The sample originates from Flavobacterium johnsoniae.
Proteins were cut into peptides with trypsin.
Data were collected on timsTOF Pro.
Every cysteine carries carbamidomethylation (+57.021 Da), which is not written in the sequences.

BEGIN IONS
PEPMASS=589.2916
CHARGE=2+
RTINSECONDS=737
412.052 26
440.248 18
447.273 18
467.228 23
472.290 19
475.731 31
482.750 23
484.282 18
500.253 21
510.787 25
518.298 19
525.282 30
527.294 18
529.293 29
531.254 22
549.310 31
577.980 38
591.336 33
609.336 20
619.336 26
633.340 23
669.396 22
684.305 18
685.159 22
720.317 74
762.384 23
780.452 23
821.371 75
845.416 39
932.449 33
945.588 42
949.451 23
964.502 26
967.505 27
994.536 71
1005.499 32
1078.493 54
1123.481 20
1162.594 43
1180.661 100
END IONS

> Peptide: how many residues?
9 residues in total.

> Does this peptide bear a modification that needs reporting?
No, nothing to report.

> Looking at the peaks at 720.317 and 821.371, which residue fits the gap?
The distance between the peaks is 101.054, which fits the residue mass of threonine (T), 101.048.

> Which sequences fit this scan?
VEKTEEEWK 99%

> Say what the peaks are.
y6 = 821.371, y5 = 720.317, y8 = 1078.493, y7-NH3 = 932.449, y7 = 949.451, b4-H2O = 440.248

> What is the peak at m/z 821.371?
It is y6 at m/z 821.371: the last 6 residues (TEEEWK), charge 1+.

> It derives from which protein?
peptide-methionine (R)-S-oxide reductase (SAMN05444388_105297, A0A1M5PAI6), residues 22 to 30.

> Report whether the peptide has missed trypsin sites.
1 (after K3).